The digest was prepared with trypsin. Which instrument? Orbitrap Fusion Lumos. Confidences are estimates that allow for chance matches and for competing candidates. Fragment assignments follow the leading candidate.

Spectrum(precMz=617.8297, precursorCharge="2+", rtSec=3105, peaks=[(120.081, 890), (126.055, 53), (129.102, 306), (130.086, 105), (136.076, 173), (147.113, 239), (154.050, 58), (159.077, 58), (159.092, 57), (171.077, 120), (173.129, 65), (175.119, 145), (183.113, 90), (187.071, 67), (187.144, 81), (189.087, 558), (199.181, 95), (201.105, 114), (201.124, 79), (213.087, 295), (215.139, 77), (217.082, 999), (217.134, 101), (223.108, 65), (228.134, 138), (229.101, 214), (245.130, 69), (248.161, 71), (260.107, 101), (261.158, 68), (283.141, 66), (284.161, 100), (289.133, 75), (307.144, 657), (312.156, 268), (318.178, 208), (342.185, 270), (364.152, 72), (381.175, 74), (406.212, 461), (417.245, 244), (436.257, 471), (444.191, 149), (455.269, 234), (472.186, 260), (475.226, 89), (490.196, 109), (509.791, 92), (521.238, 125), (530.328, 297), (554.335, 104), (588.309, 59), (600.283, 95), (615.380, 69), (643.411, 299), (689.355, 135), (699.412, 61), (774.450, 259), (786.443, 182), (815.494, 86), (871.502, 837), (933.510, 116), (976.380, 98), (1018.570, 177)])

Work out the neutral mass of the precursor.
1233.645 Da [(m/z − 1.00728) × 2].

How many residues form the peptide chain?
Length: 11 residues.

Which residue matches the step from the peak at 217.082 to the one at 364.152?
The step is 147.070; phenylalanine (F) has residue mass 147.068 and matches it.

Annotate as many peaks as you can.
147.113: y1+ +K
261.158: y2+ +N
318.178: y3+ +G
417.245: y4+ +V
530.328: y5+ +L
643.411: y6+ +I
774.450: y7+ +M
871.502: y8+ +P
436.257: y8++
1018.570: y9+ +F
509.791: y9++
217.082: b2+ +SE
364.152: b3+ +F
129.102: y1-H2O+
130.086: y1-NH3+
189.087: a2+
201.105: internal PM-CO
217.134: internal FP-CO
229.101: internal PM
245.130: internal FP
342.185: internal PMI
455.269: internal PMIL
554.335: internal PMILV
120.081: immonium F

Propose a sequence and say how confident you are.
SEFPMILVGNK
Posterior probability: 0.99
Also possible: -

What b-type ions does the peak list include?
b2 and b3.

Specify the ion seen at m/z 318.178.
m/z 318.178 is due to y3+, that is, the last 3 residues (GNK), charge 1+.

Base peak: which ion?
The peak at m/z 217.082 comes from b2+, that is, the first 2 residues (SE), charge 1+.